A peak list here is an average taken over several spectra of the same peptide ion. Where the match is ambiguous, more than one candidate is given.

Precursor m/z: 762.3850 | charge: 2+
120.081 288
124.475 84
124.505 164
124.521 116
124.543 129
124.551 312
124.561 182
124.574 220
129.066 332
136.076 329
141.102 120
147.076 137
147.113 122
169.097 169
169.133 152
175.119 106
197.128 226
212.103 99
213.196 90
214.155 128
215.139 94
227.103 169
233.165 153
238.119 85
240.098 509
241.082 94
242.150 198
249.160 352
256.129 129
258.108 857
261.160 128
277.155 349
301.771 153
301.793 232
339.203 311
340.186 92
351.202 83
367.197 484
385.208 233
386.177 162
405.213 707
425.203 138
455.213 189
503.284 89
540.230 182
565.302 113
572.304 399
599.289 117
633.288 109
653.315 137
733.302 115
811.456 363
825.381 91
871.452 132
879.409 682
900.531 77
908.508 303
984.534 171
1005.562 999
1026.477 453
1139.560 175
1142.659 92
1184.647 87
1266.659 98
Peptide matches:
* EQI(+14.02)IFPEIDYDK: 0.99
Monoisotopic mass: 1522.7555 Da | Share of listed intensity explained: 38% | Backbone bonds with an ion: 8 of 11 | Species: Escherichia coli | Order not fixed by the main ion series: E1-Q2, P6-E7, Y10-D11
What each peak is: 120.081 immonium F | 136.076 immonium Y | 147.113 y1 | 240.098 b2-H2O | 241.082 b2-NH3 | 258.108 b2 | 340.186 int(PEI) | 367.197 b3-H2O | 385.208 b3 | 425.203 y3 | 455.213 int(PEID) | 540.230 y4 | 653.315 y5 | 733.302 int(PEIDYD) | 871.452 b7 | 879.409 y7 | 984.534 b8 | 1026.477 y8 | 1139.560 y9 | 1266.659 y10

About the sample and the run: The sample is from Escherichia coli. Fragmentation mode: HCD.